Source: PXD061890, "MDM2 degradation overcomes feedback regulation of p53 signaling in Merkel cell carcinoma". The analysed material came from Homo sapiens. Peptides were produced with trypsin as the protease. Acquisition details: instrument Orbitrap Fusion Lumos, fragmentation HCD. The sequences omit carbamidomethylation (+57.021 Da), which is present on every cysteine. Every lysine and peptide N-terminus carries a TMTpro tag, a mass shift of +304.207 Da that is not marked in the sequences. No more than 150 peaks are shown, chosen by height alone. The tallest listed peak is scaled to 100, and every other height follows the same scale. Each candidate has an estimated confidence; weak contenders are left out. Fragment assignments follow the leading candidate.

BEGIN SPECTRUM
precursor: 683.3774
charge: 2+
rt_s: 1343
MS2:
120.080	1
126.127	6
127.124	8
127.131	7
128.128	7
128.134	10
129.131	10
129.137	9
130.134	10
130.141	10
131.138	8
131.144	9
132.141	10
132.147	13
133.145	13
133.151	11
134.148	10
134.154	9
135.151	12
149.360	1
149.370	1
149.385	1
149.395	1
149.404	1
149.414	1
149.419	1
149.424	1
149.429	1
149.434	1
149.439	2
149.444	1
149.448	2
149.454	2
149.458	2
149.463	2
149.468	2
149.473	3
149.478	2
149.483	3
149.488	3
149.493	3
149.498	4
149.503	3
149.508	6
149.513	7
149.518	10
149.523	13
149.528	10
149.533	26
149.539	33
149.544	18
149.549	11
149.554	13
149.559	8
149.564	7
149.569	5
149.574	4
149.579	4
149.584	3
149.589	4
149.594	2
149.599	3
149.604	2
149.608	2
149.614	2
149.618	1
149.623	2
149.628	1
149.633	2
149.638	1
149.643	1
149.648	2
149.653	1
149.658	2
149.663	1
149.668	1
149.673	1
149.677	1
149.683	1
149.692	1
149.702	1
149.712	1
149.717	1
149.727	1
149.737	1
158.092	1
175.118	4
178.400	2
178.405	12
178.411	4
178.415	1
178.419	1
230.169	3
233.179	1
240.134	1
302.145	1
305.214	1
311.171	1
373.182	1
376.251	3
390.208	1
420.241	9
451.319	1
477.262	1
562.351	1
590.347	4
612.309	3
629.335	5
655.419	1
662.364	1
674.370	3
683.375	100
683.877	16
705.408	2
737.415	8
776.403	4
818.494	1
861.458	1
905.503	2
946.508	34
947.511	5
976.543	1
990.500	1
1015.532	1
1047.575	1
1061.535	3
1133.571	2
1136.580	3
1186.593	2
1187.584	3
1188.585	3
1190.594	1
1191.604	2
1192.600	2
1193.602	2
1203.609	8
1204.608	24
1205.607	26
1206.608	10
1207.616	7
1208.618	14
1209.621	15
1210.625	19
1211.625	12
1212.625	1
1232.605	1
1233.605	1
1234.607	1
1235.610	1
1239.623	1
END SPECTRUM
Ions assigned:
- 175.118: y1+ +R
- 390.208: y4+ +AGS
- 629.335: y7+ +PAA
- 776.403: y8+ +F
- 946.508: y10+ +GI
- 420.241: b1+ +N(deam)
- 477.262: b2+ +G
- 590.347: b3+ +I
- 737.415: b4+ +F
- 905.503: b6+ +PA
- 976.543: b7+ +A
- 1047.575: b8+ +A
- 158.092: y1-NH3+
- 302.145: y3-NH3+
- 373.182: y4-NH3+
- 612.309: y7-NH3+
- 562.351: a3+
- 674.370: precursor-H2O++
- 683.375: precursor++
- 120.080: F immonium
- 305.214: tag ion
- 126.127: reporter ion
- 127.124: reporter ion
- 127.131: reporter ion
- 128.128: reporter ion
- 128.134: reporter ion
- 129.131: reporter ion
- 129.137: reporter ion
- 130.134: reporter ion
- 130.141: reporter ion
- 131.138: reporter ion
- 131.144: reporter ion
- 132.141: reporter ion
- 132.147: reporter ion
- 133.145: reporter ion
- 133.151: reporter ion
- 134.148: reporter ion
- 134.154: reporter ion
- 135.151: reporter ion
- 683.877: precursor++ 13C
- 947.511: y10+ 13C
Call: N(deam)GIFPAAAGSR
P(correct): 0.99
Chemical formula: C54[13C]7H97N15[15N]2O18
Monoisotopic mass: 1364.7373 Da
Mass error: +2.2 ppm
Explained intensity: 45%
Bond coverage: 8 of 10